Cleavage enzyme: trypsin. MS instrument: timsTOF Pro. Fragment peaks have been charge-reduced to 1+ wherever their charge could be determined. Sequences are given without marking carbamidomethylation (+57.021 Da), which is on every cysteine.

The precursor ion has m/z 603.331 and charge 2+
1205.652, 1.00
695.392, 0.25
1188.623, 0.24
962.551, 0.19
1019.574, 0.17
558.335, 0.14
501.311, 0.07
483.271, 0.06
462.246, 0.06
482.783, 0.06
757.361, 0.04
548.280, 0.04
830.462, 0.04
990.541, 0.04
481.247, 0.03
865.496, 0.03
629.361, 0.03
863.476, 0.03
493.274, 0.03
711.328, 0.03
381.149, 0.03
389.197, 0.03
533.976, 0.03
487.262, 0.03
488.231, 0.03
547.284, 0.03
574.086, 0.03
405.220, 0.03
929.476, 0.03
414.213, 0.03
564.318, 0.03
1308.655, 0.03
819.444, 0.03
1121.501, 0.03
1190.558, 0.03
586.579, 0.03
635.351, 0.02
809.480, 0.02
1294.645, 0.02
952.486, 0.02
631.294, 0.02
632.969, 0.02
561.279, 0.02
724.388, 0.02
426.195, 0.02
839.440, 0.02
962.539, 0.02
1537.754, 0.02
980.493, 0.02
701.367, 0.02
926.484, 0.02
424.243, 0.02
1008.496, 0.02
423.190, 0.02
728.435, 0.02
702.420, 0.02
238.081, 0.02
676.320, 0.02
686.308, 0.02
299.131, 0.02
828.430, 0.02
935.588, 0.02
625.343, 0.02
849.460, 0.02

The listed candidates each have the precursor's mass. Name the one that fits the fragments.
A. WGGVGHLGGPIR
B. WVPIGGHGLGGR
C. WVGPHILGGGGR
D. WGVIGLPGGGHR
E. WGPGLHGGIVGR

Final answer: E, WGPGLHGGIVGR.

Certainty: 99%
Marked peaks: 462.246 = internal-PGLHG | 501.311 = y5 | 558.335 = y6 | 695.392 = y7 | 865.496 = y9 | 962.551 = y10 | 1019.574 = y11 | 1205.652 = prec